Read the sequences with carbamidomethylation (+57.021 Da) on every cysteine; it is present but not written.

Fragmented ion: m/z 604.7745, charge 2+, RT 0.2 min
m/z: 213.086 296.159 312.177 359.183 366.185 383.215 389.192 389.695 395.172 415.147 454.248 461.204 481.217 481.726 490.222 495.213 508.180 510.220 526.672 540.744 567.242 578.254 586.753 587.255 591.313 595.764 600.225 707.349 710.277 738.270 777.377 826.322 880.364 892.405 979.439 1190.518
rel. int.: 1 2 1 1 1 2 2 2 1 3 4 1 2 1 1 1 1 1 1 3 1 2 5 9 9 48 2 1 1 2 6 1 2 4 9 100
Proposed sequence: QTSDADHAAHR (very strong, 99%)
Molecular formula: C47H73N19O19 | Calculated mass: 1207.5330 Da | Precursor error: +1.2 ppm | Intensity explained: 44% | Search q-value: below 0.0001 | Measured neutral mass: 1207.534 Da
Annotated peaks: b2-NH3+ 213.086; y5++ 296.159; y2+ 312.177; y3-NH3+ 366.185; y3+ 383.215; y7++ 389.192; b4-NH3+ 415.147; y4+ 454.248; y9-H2O++ 481.217; y9++ 490.222; y10++ 540.744; y5+ 591.313; parent-H2O++ 595.764; b6-H2O+ 600.225; b7-NH3+ 738.270; y7+ 777.377; b8+ 826.322; y8+ 892.405; y9+ 979.439

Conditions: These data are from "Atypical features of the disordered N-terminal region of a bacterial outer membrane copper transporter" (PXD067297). Derived from Caulobacter vibrioides NA1000. Sample details: strain: NA1000; medium: PYE. Protease: trypsin. Mass spectrometer: timsTOF Pro.